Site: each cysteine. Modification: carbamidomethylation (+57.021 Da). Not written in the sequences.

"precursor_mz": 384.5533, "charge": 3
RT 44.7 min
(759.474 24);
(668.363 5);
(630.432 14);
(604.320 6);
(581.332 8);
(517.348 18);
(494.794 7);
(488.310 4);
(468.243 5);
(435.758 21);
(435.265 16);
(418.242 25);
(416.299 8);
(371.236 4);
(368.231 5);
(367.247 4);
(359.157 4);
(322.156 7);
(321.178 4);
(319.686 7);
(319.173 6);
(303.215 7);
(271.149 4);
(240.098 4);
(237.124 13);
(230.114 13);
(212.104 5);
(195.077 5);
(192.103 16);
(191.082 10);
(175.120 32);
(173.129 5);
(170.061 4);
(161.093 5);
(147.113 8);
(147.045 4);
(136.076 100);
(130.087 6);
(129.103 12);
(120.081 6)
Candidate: YTQELTLKR (0.99)
Formula: C51H86N14O16
Calculated mass: 1150.6346 Da
Precursor error: +3.0 ppm
Backbone bonds with an ion: 7 of 8
Precursor neutral mass: 1150.638 Da
Assigned peaks:
(759.474 24) y(6);
(668.363 5) ?;
(630.432 14) y(5);
(604.320 6) ?;
(581.332 8) ?;
(517.348 18) y(4);
(494.794 7) y(8)++;
(488.310 4) ?;
(468.243 5) ?;
(435.758 21) y(7)-NH3++;
(435.265 16) y(7)-H2O++;
(418.242 25) ?;
(416.299 8) y(3);
(371.236 4) y(6)-H2O++;
(368.231 5) ?;
(367.247 4) ?;
(359.157 4) int. TQE;
(322.156 7) ?;
(321.178 4) ?;
(319.686 7) ?;
(319.173 6) ?;
(303.215 7) y(2);
(271.149 4) ?;
(240.098 4) ?;
(237.124 13) a(2);
(230.114 13) int. TQ;
(212.104 5) int. TQ-H2O;
(195.077 5) ?;
(192.103 16) ?;
(191.082 10) ?;
(175.120 32) y(1);
(173.129 5) ?;
(170.061 4) ?;
(161.093 5) ?;
(147.113 8) ?;
(147.045 4) ?;
(136.076 100) imm. Y;
(130.087 6) ?;
(129.103 12) ?;
(120.081 6) ?

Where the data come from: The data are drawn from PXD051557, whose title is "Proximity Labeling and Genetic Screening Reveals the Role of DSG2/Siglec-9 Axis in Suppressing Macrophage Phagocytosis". Organism of origin: Homo sapiens. Recorded for this sample: strain: A375 melanoma cell line; material: cells; extract: streptavidin enrichment of biotinylated proteins. Digestion of the proteins employed trypsin. The instrument in this experiment was Q Exactive; ions were fragmented by HCD.